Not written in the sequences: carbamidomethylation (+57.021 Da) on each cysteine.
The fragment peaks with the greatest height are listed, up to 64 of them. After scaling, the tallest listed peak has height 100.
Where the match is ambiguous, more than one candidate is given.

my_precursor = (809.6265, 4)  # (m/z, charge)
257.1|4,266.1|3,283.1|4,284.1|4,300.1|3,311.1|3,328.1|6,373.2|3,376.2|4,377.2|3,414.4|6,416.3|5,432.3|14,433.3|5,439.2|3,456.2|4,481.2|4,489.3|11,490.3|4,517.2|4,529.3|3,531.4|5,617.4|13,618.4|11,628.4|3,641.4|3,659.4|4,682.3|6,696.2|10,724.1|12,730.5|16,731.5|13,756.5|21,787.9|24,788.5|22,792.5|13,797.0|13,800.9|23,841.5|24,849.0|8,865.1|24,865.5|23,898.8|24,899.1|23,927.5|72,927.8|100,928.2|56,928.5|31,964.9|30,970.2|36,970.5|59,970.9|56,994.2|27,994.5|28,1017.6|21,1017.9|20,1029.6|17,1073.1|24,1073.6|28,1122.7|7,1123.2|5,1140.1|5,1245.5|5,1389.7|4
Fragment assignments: 257.1 = b3; 266.1 = y4^2; 300.1 = a4; 311.1 = b4-17; 328.1 = b4; 439.2 = b5-17; 456.2 = b5; 531.4 = y4; 756.5 = y6-18; 841.5 = y23^3; 865.1 = y24^3; 898.8 = y25^3; 927.8 = y26^3; 970.5 = y27^3; 1017.6 = y29^3; 1029.6 = b11 or y19-18^2; 1122.7 = b23-18^2
Candidate: ANAAQSTADQAMSTANSANQKAEEANEKVER, 0.90
Theoretical neutral mass: 3234.4807 Da
Precursor mass error: -1.2 ppm
Intensity explained: 31%
Bonds covered: 8 of 30
Taxon: Acidithiobacillus caldus
Observed mass: 3234.477 Da
Order not shown by the fragments: A1-N2, D9-E27, K28-R31

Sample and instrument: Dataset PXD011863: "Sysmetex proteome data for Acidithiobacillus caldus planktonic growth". Origin (species): Acidithiobacillus caldus. Recorded for this sample: material: planktonic cells. Digestion was done with trypsin. Instrument: LTQ Orbitrap Elite. Fragment masses are of low resolution, good to about 0.5 m/z.